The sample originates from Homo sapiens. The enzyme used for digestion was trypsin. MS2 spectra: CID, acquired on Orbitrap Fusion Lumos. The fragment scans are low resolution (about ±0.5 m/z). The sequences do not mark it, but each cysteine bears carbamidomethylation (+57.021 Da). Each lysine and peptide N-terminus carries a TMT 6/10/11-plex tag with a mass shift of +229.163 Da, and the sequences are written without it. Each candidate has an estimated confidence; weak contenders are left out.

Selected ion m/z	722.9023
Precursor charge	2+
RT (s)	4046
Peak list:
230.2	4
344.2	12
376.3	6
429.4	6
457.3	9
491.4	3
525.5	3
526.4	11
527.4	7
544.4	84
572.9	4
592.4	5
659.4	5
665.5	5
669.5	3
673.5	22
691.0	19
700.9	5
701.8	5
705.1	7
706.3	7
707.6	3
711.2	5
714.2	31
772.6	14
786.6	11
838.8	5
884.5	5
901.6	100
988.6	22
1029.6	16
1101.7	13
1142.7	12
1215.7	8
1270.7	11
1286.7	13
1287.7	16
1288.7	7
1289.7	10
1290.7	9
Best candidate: NLSELDQIQR [0.99]
Calculated mass: 1443.7884 Da | Error: +1.1 ppm | Share of listed intensity explained: 70% | Cleavages seen: 7 of 9 | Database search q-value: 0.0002 | Species: Homo sapiens | Observed mass: 1443.790 Da | Order not shown by the fragments: S3-E4, D6-Q7
Marked peaks: 344.2 (b1+), 429.4 (a2+), 457.3 (b2+), 526.4 (b3-H2O+ or y4-H2O+), 544.4 (y4+ or b3+), 659.4 (y5+), 673.5 (b4+), 714.2 (p-H2O++), 772.6 (y6+), 786.6 (b5+), 901.6 (y7+ or b6+), 988.6 (y8+), 1029.6 (b7+), 1101.7 (y9+), 1142.7 (b8+), 1270.7 (b9+)